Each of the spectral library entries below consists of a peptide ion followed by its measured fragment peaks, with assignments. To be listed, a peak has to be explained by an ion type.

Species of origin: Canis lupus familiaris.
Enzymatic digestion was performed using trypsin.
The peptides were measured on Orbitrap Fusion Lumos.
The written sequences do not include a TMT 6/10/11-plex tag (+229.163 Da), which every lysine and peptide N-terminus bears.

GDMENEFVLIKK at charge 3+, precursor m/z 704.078
120.080 -> 29 <Imm-F>
230.170 -> 100 <whole tag>
244.093 -> 9 <internal EN>
287.192 -> 7 <b1>
367.271 -> 12 <y2^2>
376.276 -> 64 <y1>
402.219 -> 49 <b2>
423.812 -> 19 <y3^2>
529.887 -> 12 <y5^2>
533.260 -> 17 <b3>
634.311 -> 8 <a4>
662.302 -> 45 <b4>
667.945 -> 9 <y7^2>
698.076 -> 8 <precursor-18^3>
724.965 -> 12 <y8^2>
733.535 -> 44 <y2>
748.346 -> 8 <a5>
776.346 -> 35 <b5>
846.619 -> 44 <y3>
877.394 -> 22 <a6>
905.388 -> 78 <b6>
959.702 -> 81 <y4>
1024.464 -> 10 <a7>
1052.457 -> 55 <b7>
1058.772 -> 22 <y5>
1151.526 -> 41 <b8>
1205.841 -> 14 <y6>
1264.610 -> 33 <b9>
1377.693 -> 22 <b10>
1577.974 -> 6 <y9>
1709.007 -> 15 <y10>
1734.952 -> 21 <b11>
Confidence in the match: near certain

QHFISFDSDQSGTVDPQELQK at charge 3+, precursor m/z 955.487
120.081 -> 21 <Imm-F>
198.124 -> 8 <internal PQ-28>
226.118 -> 33 <internal PQ>
230.170 -> 79 <whole tag>
248.148 -> 9 <b2^2>
321.681 -> 25 <b3^2>
330.234 -> 10 <a1>
355.161 -> 27 <internal PQE>
358.229 -> 39 <b1>
376.276 -> 75 <y1>
378.223 -> 21 <b4^2>
421.739 -> 18 <b5^2>
467.294 -> 15 <a2>
470.185 -> 10 <internal DPQE>
486.292 -> 12 <y6^2>
495.288 -> 98 <b2>
504.335 -> 49 <y2>
614.361 -> 31 <a3>
617.419 -> 59 <y3>
642.357 -> 91 <b3>
728.453 -> 15 <y4-18>
746.461 -> 34 <y4>
755.442 -> 52 <b4>
824.464 -> 36 <b5-18>
837.430 -> 10 <y13^2>
842.473 -> 23 <b5>
857.492 -> 14 <y5-17>
971.572 -> 100 <y6>
1086.597 -> 24 <y7>
1104.571 -> 21 <b7>
1306.626 -> 20 <b9>
Confidence in the match: near certain

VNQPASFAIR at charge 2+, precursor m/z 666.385
120.081 -> 14 <Imm-F>
175.118 -> 48 <y1>
230.170 -> 100 <whole tag>
243.109 -> 8 <internal NQ>
301.244 -> 25 <a1>
329.238 -> 30 <b1>
359.240 -> 9 <y3>
443.282 -> 24 <b2>
474.234 -> 9 <internal PASFA>
543.346 -> 15 <a3>
571.340 -> 51 <b3>
739.431 -> 13 <b5>
744.409 -> 11 <y7-17>
761.431 -> 34 <y7>
808.452 -> 10 <b6-18>
826.460 -> 31 <b6>
889.488 -> 14 <y8>
955.522 -> 7 <b7-18>
973.530 -> 14 <b7>
986.511 -> 8 <y9-17>
1003.532 -> 66 <y9>
1044.568 -> 18 <b8>
Confidence in the match: near certain

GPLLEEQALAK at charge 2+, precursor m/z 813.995
183.149 -> 7 <internal PL-28>
211.145 -> 9 <internal PL>
230.170 -> 100 <whole tag>
259.197 -> 10 <a1>
287.192 -> 32 <b1>
324.229 -> 3 <internal PLL>
376.276 -> 45 <y1>
384.244 -> 8 <b2>
447.314 -> 42 <y2>
453.271 -> 5 <internal PLLE>
469.334 -> 35 <a3>
497.329 -> 41 <b3>
560.398 -> 33 <y3>
582.419 -> 17 <a4>
610.414 -> 38 <b4>
631.434 -> 24 <y4>
710.374 -> 5 <internal PLLEEQ>
711.461 -> 8 <a5>
739.457 -> 43 <b5>
759.491 -> 18 <y5>
840.505 -> 10 <a6>
868.499 -> 37 <b6>
870.528 -> 4 <y6-18>
888.537 -> 26 <y6>
968.560 -> 9 <a7>
996.556 -> 40 <b7>
1017.580 -> 33 <y7>
1039.602 -> 7 <a8>
1067.596 -> 55 <b8>
1130.661 -> 20 <y8>
1180.679 -> 39 <b9>
1251.714 -> 22 <b10>
1340.796 -> 18 <y10>
Confidence in the match: near certain